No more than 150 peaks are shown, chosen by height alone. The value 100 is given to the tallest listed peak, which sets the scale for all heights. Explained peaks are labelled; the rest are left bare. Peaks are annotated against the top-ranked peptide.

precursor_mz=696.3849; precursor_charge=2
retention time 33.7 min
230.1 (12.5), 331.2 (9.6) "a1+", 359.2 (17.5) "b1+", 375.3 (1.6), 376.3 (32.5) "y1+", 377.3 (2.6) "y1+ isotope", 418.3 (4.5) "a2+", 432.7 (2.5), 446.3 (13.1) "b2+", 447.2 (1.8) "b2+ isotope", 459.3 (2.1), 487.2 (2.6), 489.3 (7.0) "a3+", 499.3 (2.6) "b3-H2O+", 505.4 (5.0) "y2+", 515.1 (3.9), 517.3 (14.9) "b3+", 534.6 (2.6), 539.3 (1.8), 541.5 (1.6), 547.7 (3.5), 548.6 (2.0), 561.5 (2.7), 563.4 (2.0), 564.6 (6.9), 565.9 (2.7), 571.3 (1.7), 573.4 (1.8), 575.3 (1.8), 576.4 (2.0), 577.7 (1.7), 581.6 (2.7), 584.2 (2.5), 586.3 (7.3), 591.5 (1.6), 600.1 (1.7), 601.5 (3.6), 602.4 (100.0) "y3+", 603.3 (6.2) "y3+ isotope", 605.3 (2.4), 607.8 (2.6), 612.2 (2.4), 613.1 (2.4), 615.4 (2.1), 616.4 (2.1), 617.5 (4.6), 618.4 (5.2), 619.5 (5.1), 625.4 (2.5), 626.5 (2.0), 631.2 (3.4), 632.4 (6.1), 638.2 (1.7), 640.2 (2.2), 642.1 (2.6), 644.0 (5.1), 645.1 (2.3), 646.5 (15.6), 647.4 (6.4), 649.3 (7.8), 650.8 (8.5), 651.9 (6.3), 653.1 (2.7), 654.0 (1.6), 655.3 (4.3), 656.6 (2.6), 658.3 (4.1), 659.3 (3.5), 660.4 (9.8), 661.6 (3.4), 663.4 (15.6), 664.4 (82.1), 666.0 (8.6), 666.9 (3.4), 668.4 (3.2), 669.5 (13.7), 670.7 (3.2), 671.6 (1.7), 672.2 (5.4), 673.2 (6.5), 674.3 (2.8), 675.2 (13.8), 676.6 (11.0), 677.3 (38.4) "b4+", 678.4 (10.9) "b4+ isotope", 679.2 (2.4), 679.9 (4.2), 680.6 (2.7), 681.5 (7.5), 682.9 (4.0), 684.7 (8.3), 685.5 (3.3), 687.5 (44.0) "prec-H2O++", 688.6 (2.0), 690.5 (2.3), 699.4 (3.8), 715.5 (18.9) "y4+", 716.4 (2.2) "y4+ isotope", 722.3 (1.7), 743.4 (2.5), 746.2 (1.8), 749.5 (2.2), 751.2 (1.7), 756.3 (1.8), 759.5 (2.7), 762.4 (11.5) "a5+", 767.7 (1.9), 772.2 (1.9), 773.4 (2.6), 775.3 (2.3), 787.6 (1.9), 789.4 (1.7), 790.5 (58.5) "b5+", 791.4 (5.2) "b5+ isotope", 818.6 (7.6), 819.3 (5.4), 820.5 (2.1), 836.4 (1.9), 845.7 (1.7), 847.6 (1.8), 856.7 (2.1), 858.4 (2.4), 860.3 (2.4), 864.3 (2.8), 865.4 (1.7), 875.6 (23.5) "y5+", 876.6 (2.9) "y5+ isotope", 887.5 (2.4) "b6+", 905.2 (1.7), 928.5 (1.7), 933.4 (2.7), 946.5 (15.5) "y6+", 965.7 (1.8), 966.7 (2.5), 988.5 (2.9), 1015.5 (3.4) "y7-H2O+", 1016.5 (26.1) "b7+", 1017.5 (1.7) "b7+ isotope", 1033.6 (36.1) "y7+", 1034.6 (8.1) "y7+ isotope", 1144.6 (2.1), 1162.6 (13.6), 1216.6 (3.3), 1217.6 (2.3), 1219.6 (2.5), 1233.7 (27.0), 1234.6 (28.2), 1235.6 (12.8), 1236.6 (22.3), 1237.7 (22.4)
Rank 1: [TMT6plex]-ESAC[Carbamidomethyl]LPEK[TMT6plex] 0.99
Mods: a TMT 6/10/11-plex tag on the N-terminus, carbamidomethylation on C4 and a TMT 6/10/11-plex tag on K8
Formula: C54[13C]8H104N12[15N]2O19S
Monoisotopic mass: 1390.7532 Da
Precursor mass error: +1.5 ppm
Cleavages seen: 7 of 7
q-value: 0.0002
From protein: Ankyrin repeat domain-containing protein 11 (ANKRD11, Q6UB99)
Protein positions: 1336-1343
Species: Homo sapiens
Measured neutral mass: 1390.755 Da

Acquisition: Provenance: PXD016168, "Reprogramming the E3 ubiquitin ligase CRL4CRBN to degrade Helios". The specimen is from Homo sapiens. Experimental condition: run type: fraction series; strain: Jurkat; material: cells; health: T-cell acute lymphoblastic leukemia cell line; time: 4 hours; tmt channels: vehicle (DMSO) x3, ALV1 1 µM, ALV2 1 µM; fraction: 3. Protease used: trypsin. Which instrument and fragmentation? Orbitrap Fusion Lumos and CID. Fragment m/z values are accurate only to about 0.5.